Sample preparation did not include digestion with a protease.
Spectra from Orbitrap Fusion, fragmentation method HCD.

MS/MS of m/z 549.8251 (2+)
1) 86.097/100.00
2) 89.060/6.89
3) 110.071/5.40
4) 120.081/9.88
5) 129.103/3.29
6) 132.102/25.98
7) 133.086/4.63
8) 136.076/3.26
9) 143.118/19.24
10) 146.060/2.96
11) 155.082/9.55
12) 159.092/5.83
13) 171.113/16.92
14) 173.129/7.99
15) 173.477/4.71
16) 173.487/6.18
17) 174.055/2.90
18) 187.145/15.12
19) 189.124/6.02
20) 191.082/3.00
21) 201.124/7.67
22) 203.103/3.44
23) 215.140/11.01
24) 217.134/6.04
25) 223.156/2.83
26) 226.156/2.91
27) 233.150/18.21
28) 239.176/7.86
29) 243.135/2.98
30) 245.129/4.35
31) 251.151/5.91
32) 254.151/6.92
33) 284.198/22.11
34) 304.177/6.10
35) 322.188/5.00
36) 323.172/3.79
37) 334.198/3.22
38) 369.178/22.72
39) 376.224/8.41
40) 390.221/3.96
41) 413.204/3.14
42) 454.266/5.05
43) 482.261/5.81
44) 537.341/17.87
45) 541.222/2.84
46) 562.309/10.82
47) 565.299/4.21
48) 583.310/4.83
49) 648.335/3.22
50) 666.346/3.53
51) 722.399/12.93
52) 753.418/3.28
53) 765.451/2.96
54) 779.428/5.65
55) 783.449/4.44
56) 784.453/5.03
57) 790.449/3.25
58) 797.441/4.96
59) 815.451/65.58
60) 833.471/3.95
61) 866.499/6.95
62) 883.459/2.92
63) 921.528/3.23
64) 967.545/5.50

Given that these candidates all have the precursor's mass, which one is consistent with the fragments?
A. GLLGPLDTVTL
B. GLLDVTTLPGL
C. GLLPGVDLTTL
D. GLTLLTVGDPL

Pick C, GLLPGVDLTTL.

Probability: 0.99
Peak labels:
ion	m/z
imm(L/I)	86.097
y8	815.451
y1	132.102
internal PGVD	369.178
b3	284.198
a2	143.118
y2	233.150
b6	537.341
b2	171.113
y2-H2O	215.140
y5	562.309
internal PG	155.082
b9	866.499
internal PGV	254.151
internal PGVDL	482.261
b10	967.545
y8-H2O	797.441
internal PGVDLT	583.310
internal TT	203.103
y3	334.198
b8	765.451